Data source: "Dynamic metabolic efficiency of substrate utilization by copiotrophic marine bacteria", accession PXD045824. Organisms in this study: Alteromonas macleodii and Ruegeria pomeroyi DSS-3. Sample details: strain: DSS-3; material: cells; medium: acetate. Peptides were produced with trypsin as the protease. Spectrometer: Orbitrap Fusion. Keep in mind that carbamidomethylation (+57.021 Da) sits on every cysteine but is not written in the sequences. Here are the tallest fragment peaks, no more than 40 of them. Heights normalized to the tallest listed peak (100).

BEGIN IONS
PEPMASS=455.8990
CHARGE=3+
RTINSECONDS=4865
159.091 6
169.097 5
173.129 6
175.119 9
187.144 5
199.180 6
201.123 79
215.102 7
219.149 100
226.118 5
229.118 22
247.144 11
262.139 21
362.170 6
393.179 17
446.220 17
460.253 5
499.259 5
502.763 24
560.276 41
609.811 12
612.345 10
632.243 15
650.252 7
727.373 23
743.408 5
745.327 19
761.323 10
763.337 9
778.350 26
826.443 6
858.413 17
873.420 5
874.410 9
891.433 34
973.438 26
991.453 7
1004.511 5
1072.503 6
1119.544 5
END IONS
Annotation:
201.123 → DL-CO internal
215.102 → VD internal
219.149 → a2
229.118 → DL internal
247.144 → b2
262.139 → y2
362.170 → b3
393.179 → y3
446.220 → y7^2+
499.259 → LNRD internal
502.763 → y8^2+
560.276 → y9^2+
609.811 → y10^2+
761.323 → y6-NH3
778.350 → y6
873.420 → y7-H2O
874.410 → y7-NH3
891.433 → y7
1004.511 → y8
1119.544 → y9
Proposed peptides:
- FVDLLNRDMDK, confident
PTMs: none; Elemental formula: C59H96N16O19S; Precursor mass error: -0.5 ppm; Intensity explained: 70%; Backbone bonds with an ion: 7 of 10; Protein match: methylmalonate-semialdehyde dehydrogenase (CoA acylating) (mmsA, Q5LRC6); Position in protein: 72-82; Measured neutral mass: 1364.675 Da; Stretches of unproven order: N6-D8, D10-K11